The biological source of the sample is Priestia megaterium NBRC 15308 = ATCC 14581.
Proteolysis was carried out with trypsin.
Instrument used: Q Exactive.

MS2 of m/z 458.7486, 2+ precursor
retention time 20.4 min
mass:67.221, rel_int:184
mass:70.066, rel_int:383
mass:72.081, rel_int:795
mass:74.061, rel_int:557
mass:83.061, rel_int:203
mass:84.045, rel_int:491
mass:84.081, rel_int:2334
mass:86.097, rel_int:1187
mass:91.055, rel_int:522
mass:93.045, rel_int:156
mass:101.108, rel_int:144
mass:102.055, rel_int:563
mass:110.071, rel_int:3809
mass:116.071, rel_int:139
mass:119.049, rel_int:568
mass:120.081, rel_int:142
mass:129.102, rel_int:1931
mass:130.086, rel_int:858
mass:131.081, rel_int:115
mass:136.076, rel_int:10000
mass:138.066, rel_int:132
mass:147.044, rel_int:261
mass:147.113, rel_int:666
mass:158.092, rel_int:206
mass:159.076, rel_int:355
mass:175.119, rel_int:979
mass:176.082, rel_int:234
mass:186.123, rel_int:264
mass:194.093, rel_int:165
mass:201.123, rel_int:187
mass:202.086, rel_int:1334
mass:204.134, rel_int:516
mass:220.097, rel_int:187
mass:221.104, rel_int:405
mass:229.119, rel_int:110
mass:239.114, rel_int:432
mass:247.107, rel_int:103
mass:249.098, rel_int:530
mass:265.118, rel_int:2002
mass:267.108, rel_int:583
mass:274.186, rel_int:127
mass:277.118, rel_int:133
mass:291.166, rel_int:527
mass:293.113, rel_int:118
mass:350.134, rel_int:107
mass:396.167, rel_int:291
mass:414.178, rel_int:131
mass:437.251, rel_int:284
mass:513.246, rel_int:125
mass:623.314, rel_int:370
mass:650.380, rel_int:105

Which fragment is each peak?
immonium V 72.081, immonium E-H2O 84.045, immonium K-NH3 84.081, immonium L/I 86.097, immonium K 101.108, immonium E 102.055, immonium H 110.071, immonium F 120.081, y1-H2O 129.102, y1-NH3 130.086, y1 147.113, y2-H2O 186.123, y2 204.134, a2 239.114, b2-H2O 249.098, b2 267.108, y3 291.166, b3-H2O 396.167, b3 414.178, b4 513.246, y6 650.380

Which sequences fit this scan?
HEFVLSGK, probability 99%

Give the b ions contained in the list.
b2, b3 and b4.